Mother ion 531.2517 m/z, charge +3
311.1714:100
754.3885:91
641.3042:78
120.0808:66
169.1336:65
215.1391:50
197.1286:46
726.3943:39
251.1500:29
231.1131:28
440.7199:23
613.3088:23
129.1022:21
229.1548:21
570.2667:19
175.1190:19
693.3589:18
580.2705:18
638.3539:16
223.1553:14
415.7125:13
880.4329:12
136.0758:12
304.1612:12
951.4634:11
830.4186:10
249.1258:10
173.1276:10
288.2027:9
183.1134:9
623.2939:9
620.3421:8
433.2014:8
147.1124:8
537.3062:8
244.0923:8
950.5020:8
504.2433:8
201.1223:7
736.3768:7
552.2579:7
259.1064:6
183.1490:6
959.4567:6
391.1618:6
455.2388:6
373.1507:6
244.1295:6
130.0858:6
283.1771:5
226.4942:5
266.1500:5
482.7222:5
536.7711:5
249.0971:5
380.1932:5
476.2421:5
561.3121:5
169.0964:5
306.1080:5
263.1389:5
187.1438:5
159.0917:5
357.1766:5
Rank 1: unidentified
Observed mass: 1590.733 Da

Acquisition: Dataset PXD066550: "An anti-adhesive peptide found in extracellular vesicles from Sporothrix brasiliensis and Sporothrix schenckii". The specimen is from Sporothrix sp. Extracellular vesicles were isolated from two sporotrichosis agents, Sporothrix brasiliensis and Sporothrix schenckii, grown on solid medium, and their protein cargo was characterised by label-free proteomics to find shared and species-specific components. Three biological replicates per species were run, mostly in technical duplicate. Cleaved with trypsin. Acquisition details: instrument Orbitrap Exploris 480, fragmentation HCD.